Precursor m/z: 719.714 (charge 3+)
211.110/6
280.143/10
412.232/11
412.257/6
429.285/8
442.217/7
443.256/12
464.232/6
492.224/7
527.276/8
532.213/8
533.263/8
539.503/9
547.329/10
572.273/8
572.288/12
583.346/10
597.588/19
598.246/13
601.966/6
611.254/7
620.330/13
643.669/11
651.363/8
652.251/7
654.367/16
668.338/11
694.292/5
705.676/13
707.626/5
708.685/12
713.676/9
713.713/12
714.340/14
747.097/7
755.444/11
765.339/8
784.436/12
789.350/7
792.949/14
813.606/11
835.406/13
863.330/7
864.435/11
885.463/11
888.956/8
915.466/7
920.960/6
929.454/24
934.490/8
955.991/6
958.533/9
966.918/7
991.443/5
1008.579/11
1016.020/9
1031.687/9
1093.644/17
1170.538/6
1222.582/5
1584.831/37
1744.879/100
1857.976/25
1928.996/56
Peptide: no reliable match
Measured neutral mass: 2156.120 Da

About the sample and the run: Digestion was done with trypsin. The instrument was Q Exactive.